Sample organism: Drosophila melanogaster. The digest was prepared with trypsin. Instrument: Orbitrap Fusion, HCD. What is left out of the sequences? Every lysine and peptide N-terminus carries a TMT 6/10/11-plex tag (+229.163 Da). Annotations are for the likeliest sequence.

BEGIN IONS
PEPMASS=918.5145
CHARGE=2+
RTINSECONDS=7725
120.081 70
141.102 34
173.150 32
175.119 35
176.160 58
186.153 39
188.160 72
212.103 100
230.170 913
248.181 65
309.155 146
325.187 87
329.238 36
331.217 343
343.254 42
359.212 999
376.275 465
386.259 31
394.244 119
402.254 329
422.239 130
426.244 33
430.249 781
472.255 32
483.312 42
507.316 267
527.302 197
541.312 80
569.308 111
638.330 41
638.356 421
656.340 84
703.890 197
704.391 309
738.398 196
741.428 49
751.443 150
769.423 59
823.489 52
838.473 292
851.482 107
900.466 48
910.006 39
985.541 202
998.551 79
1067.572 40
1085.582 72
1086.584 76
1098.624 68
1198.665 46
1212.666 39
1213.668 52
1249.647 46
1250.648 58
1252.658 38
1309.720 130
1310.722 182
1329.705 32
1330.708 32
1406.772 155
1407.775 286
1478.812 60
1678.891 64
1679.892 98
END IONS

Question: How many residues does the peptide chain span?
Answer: The peptide has 12 residues.

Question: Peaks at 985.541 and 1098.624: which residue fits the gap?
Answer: Here the gap is 113.083, a match for leucine or isoleucine (L/I) with its residue mass of 113.084.

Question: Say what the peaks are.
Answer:
F immonium 120.081
internal PN 212.103
tag ion 230.170
internal PPN 309.155
internal PNL 325.187
a1 331.217
b1 359.212
y1 376.275
a2 402.254
internal PPNL 422.239
b2 430.249
internal PNLF 472.255
y2 507.316
b3 527.302
internal PPNLF 569.308
y3 638.356
internal PPNLFS 656.340
y10(2+) 703.890
y10(2+)+i 704.391
b5 738.398
y4 751.443
a6 823.489
y5 838.473
b6 851.482
precursor-NH3(2+) 910.006
y6 985.541
b7 998.551
b8-H2O 1067.572
b8 1085.582
b8+i 1086.584
y7 1098.624
b9 1198.665
y8 1212.666
y8+i 1213.668
y9 1309.720
y9+i 1310.722
b10 1329.705
b10+i 1330.708
y10 1406.772

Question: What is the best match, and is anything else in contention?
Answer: EAPPNLFSIMMK (secure, 99%)

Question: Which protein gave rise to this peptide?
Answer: Calpain-B (CalpB, Q9VT65), residues 428 to 439.

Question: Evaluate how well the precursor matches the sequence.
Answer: That is an error of +2.9 ppm, since the calculated m/z is 918.5118.